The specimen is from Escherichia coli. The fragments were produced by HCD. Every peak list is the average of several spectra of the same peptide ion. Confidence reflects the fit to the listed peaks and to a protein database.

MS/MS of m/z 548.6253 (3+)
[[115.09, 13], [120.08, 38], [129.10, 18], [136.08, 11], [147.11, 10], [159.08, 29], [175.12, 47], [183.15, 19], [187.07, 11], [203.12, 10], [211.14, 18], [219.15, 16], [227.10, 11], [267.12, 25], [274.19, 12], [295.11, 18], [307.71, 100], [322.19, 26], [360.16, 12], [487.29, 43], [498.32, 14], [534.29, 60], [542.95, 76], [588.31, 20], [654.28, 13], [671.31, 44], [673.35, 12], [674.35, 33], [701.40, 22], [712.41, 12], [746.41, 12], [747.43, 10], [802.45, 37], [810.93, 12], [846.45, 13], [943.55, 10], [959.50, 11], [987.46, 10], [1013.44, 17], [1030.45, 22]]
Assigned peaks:
120.08  imm. F
175.12  y1+
227.10  internal-EP
307.71  y5++
360.16  internal-PFD
487.29  y8++
498.32  y4-NH3+
542.95  parent-NH3+++
654.28  b5-NH3+
671.31  b5+
673.35  y11++
712.41  y6-NH3+
1013.44  b8-NH3+
ID: VR[+43.0058]ENEPFDVALRR
Reliability: highly likely, 90%
Modifications: carbamylation on R2
Cleavages seen: 4 of 12
Order not fixed by the main ion series: V1-R2, E3-E5, P6-D8, V9-R12